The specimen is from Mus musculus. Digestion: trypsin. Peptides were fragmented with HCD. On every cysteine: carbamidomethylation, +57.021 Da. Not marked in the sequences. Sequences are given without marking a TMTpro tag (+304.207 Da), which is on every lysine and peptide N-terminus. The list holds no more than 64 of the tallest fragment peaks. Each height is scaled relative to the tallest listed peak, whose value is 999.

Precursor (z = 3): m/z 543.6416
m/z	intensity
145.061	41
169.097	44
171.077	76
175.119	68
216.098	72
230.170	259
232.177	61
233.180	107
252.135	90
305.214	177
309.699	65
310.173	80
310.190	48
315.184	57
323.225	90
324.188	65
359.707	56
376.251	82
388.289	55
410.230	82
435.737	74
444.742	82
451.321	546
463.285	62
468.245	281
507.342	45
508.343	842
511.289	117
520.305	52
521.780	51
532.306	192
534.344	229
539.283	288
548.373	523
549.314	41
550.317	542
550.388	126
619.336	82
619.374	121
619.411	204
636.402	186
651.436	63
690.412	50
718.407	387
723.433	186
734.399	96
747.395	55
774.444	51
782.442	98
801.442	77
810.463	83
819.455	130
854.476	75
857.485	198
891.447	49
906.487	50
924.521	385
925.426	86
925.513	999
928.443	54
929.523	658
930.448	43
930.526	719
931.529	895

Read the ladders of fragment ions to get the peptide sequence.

Converting the precursor at m/z 543.6416 (3+) to neutral mass gives 1627.903 Da.

y series, reading in from the C-terminus, initial value water plus a proton (19.018):
y1 451.321: +432.303 = K(+304.21)
y2 508.343: +57.022 = G
y3 636.402: +128.059 = Q
y4 723.433: +87.031 = S
y5 810.463: +87.030 = S
MH+ - last y ion: 818.45 = a gap of unknown composition

b-ion series, N-terminus onward, starting at 1.007 (a proton):
b1 376.251: +375.244 = A with the terminal +304.21
b2 463.285: +87.034 = S
b3 550.317: +87.032 = S
b5 718.407: +168.090 = tentatively A + P, order unknown
b6 819.455: +101.048 = T
b7 906.487: +87.032 = S

Together the steps give ASS<gap 168.090>TSSQGK, with each open stretch written as its mass.

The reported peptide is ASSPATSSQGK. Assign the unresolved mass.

168.090: PA, 168.090 by calculation
The whole peptide comes to 1627.903 Da, against 1627.903 measured.

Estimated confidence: 99%
Fragment annotation: 451.32 y1, 508.34 y2, 636.40 y3, 723.43 y4, 810.46 y5, 376.25 b1, 463.29 b2, 550.32 b3, 718.41 b5, 819.46 b6, 906.49 b7, 619.37 y3-NH3, 310.19 y3-NH3²⁺, 532.31 b3-H2O, 801.44 b6-H2O, 690.41 a5, 305.21 whole tag